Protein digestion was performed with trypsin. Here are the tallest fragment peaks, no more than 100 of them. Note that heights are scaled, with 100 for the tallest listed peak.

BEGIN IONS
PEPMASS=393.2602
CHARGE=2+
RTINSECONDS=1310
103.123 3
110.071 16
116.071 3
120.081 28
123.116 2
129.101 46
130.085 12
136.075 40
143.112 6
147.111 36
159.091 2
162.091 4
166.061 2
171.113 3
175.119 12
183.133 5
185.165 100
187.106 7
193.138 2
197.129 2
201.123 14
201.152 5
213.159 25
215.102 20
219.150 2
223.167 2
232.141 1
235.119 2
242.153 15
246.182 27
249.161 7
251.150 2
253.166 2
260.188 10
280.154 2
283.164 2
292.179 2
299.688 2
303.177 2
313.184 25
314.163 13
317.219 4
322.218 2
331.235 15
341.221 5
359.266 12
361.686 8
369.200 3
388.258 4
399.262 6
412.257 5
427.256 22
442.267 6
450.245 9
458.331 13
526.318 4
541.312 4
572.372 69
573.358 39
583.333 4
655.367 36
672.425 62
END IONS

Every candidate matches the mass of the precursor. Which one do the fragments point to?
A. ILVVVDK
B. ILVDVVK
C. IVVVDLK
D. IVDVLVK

D
Match counts for b and y ions: 2 for A, 3 for B, 5 for C and 8 for D.

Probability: 99%
Assigned peaks:
| m/z | ion |
|---|---|
| 147.111 | y1 |
| 246.182 | y2 |
| 359.266 | y3 |
| 458.331 | y4 |
| 573.358 | y5 |
| 672.425 | y6 |
| 213.159 | b2 |
| 427.256 | b4 |
| 129.101 | y1-H2O |
| 130.085 | y1-NH3 |
| 185.165 | a2 |
| 399.262 | a4 |
| 187.106 | internal VD-CO |
| 215.102 | internal VD |